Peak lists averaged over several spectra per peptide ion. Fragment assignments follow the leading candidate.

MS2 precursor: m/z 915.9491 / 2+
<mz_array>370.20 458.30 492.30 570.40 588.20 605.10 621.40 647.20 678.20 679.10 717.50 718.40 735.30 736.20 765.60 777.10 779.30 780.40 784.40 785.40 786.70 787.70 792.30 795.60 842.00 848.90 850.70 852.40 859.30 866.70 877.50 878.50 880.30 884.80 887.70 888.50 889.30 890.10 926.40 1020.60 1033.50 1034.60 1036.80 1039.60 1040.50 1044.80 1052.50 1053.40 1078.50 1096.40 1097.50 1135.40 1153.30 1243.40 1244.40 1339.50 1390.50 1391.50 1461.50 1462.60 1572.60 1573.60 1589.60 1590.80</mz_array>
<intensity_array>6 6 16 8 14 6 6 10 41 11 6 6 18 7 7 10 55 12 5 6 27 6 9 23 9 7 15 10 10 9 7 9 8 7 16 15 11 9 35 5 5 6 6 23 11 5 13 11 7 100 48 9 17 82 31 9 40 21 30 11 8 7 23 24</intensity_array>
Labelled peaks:
370.20	b3
492.30	y4
570.40	b5-H2O
588.20	b5
621.40	y5
678.20	y6
679.10	y6 M+1
717.50	b6-H2O
735.30	b6
736.20	b6 M+1
779.30	y7
780.40	y7 M+1
792.30	b7
795.60	y14²⁺
859.30	y15²⁺
877.50	a8
926.40	y8
1034.60	b9-H2O
1039.60	y9
1040.50	y9 M+1
1052.50	b9
1053.40	b9 M+1
1078.50	y10-H2O
1096.40	y10
1097.50	y10 M+1
1135.40	b10-H2O
1153.30	b10
1243.40	y11
1244.40	y11 M+1
1339.50	b12
1390.50	y12
1391.50	y12 M+1
1461.50	y13
1462.60	y13 M+1
1572.60	y14-NH3
1573.60	y14-NH3 M+1
1589.60	y14
Peptide call: IQQAFFGLFTGETEDK (very high)
PTMs: none; Chemical formula: C84H123N19O27; Explained intensity: 75%; Protein match: Branched-chain-amino-acid aminotransferase (ilvE, P0AB80); Position in protein: 285-300

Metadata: The biological source of the sample is Escherichia coli. Fragmentation method: CID. MS2 resolution: low (0.5 m/z tolerance).